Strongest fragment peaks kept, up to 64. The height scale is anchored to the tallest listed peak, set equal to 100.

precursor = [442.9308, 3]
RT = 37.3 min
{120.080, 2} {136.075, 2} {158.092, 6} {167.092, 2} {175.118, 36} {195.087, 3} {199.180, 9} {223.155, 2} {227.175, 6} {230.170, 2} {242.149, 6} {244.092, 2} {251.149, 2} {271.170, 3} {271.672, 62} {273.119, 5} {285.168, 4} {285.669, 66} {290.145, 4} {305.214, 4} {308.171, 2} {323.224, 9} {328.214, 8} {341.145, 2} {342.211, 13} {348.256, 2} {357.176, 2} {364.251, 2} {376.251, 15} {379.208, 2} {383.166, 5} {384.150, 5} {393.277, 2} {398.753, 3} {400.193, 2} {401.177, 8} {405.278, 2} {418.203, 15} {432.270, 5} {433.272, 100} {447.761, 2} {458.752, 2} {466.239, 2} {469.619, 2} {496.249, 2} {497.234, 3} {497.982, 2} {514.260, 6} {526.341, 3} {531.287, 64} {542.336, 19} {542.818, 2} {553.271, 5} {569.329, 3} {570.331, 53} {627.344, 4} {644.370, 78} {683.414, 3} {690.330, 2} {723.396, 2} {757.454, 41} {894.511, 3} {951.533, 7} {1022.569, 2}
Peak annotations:
y1	175.118
y2	290.145
y3	418.203
y4	531.287
y5	644.370
y6	757.454
y7	894.511
y7²⁺	447.761
y8	951.533
b1	376.251
b2	433.272
b3	570.331
b3²⁺	285.669
b4	683.414
b4²⁺	342.211
b5²⁺	398.753
y1-NH3	158.092
y2-NH3	273.119
y3-H2O	400.193
y3-NH3	401.177
y4-NH3	514.260
y5-NH3	627.344
a1	348.256
a2	405.278
a3	542.336
int. GH-CO	167.092
int. GH	195.087
int. LI-CO	199.180
int. HL-CO	223.155
int. LI	227.175
int. LQ	242.149
int. QD	244.092
int. HL	251.149
int. GHL	308.171
int. LQD	357.176
tag ion	305.214
Matches:
  [TMTpro]-AGHLILQDR - 0.99
Modifications: a TMTpro tag on the N-terminus
Chemical formula: C52[13C]7H100N16[15N]2O16
Theoretical neutral mass: 1325.7740 Da
Intensity explained: 80%
Bonds covered: 8 of 8
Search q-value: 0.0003
Neutral mass: 1325.771 Da
Stretches of unproven order: none

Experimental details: Species: Homo sapiens. The sample: strain: SK-N-BE(2)C; material: cells; medium: DMEM with 10% fetal bovine serum; mixed conditions: Regorafenib vs DMSO vehicle, DHODH shRNA knockdown vs LacZ control; fraction: fraction 7. Digestion: trypsin. MS instrument: Orbitrap Fusion Lumos | fragmentation: HCD.